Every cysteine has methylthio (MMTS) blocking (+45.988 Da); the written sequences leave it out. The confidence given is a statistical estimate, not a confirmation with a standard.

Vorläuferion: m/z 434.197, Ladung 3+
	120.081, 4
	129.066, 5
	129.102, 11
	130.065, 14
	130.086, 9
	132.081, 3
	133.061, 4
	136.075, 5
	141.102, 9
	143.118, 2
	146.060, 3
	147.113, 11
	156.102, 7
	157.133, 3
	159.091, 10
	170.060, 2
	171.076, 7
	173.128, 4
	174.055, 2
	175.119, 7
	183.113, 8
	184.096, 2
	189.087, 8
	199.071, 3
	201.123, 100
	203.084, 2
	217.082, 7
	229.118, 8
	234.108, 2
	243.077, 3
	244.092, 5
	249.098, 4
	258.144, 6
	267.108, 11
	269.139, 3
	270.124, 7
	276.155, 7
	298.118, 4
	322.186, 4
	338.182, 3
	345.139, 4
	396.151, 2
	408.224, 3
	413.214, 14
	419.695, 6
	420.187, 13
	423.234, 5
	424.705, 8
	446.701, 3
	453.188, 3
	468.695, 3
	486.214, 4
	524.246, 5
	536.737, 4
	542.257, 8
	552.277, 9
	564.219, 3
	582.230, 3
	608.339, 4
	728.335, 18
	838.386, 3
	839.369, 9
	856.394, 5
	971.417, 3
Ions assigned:
mz,ion
147.11,y1 +K
276.16,y2 +E
413.21,y3 +H
542.26,y4 +E
728.34,y5 +W
856.39,y6 +Q
971.42,y7 +D
486.21,y7++
536.74,y8++ +T
229.12,b2 +DL
129.10,y1-H2O
130.09,y1-NH3
258.14,y2-H2O
524.25,y4-H2O
838.39,y6-H2O
839.37,y6-NH3
419.70,y6-H2O++
420.19,y6-NH3++
201.12,a2
189.09,internal TD-CO
199.07,internal TD-H2O
217.08,internal TD
244.09,internal DQ
249.10,internal EH-H2O
267.11,internal EH
345.14,internal TDQ
396.15,internal EHE
453.19,internal WEH
582.23,internal WEHE
159.09,immonium W
Sequence: DLTDQWEHEK
Reliability: confident, 99%
Elemental formula: C56H81N15O21 | Theoretical neutral mass: 1299.5731 Da | Share of listed intensity explained: 66% | Protein: Clp R domain-containing protein (AXG93_2528s1600, A0A176WPN8) | Location: 563-572 | Observed mass: 1299.569 Da | Order not shown by the fragments: D1-L2

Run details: Species sampled: Marchantia polymorpha. Digest: trypsin. Recorded with HCD fragmentation (instrument: Orbitrap Exploris 480).